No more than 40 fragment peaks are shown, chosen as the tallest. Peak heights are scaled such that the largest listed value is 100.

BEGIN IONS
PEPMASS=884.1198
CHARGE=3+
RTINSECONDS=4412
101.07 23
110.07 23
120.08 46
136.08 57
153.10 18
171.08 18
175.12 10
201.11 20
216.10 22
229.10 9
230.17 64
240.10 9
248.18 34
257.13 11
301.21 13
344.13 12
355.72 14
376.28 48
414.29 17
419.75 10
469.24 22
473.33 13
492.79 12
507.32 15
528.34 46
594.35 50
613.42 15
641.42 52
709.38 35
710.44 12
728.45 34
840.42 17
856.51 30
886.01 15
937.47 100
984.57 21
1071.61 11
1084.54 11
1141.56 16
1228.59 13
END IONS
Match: (+229.16)-AINISQQSTSYSGFPMDSMK(+229.16)
Estimated confidence: 90%
Modifications: a TMT 6/10/11-plex tag on the N-terminus and a TMT 6/10/11-plex tag on K20 | Molecular formula: C109[13C]8H186N26[15N]2O37S2 | Calculated monoisotopic mass: 2649.3184 Da | Mass error: +7.2 ppm | Intensity explained: 83% | Backbone bonds with an ion: 17 of 19 | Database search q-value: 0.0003 | Taxon: Oreochromis niloticus | Neutral mass: 2649.338 Da
Annotated peaks: y6 at 937.47, cleaved tag at 230.17, immonium Y at 136.08, b4 at 641.42, y3 at 594.35, y1 at 376.28, b3 at 528.34, immonium F at 120.08, y4 at 709.38, b5 at 728.45, b6 at 856.51, immonium Q at 101.07, y6++ at 469.24, int. SQ at 216.10, b7 at 984.57, int. PM-CO at 201.11, b2 at 414.29, y5 at 840.42, y8 at 1141.56, y2 at 507.32, a4 at 613.42, b1 at 301.21, y9 at 1228.59, int. PMD at 344.13, b5-H2O at 710.44, int. QQ at 257.13, y7 at 1084.54, b8 at 1071.61, int. PM at 229.10

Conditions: Sample source (organism): Oreochromis niloticus niloticus. Conditions of this sample: fraction: 5. Proteins were proteolysed with trypsin. Mass spectrometer: Q Exactive. Fragmentation method: HCD.